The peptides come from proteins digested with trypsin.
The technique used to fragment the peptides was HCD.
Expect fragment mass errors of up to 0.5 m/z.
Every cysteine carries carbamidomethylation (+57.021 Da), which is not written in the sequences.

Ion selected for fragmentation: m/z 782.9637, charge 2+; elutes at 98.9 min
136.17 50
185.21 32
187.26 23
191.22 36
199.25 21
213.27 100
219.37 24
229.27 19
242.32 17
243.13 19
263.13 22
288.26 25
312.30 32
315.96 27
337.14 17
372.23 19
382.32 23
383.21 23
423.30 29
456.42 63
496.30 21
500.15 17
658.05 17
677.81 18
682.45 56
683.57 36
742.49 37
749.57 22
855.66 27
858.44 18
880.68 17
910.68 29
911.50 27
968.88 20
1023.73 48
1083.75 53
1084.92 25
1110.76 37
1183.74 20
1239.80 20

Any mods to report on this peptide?
The answer is no.

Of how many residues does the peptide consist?
14 amino acid residues.

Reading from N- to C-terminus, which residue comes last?
Lysine, written K.

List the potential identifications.
1) VLLESIDIPEPVIK - almost certain

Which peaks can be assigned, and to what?
- 456.42: y4
- 682.45: y6
- 910.68: y8
- 1023.73: y9
- 1110.76: y10
- 1239.80: y11
- 213.27: b2
- 242.32: y2-H2O
- 185.21: a2
- 855.66: a8